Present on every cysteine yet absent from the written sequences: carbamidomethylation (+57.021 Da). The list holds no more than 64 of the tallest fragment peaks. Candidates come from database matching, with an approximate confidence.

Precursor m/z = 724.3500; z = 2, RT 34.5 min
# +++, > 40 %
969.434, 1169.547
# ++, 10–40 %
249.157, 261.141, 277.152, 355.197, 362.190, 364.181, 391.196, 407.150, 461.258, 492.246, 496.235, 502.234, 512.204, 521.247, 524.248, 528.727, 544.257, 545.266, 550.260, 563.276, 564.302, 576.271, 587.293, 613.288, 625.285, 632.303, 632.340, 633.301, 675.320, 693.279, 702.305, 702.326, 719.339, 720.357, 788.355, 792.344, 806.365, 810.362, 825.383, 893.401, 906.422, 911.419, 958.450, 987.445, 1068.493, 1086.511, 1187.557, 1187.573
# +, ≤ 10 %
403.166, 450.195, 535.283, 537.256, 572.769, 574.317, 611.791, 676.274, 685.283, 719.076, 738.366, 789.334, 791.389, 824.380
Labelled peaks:
1169.547,b11-18
969.434,b9-18
1187.557,b11
806.365,b8-18
362.190,y3
987.445,b9
277.152,b2
1086.511,b10
261.141,y2
492.246,b4
563.276,b5
719.339,b7-18
632.303,b6-18
545.266,b5-18
249.157,a2
1068.493,b10-18
391.196,b3
461.258,y4
824.380,b8
450.195,internal YNTA
535.283,a5
Plausible peptides:
1. LYNTASSSYVTLE (0.99)
Chemical formula: C64H98N14O24; Monoisotopic mass: 1446.6878 Da; Protein: Methyl-accepting chemotaxis protein (CCNA_00543, A0A0H3C4X3); Protein's organism: Caulobacter vibrioides

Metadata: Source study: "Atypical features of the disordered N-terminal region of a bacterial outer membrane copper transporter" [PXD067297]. Organism(s): Caulobacter vibrioides NA1000. Recorded for this sample: strain: NA1000; medium: PYE. Proteins were digested with trypsin. Acquired on timsTOF Pro.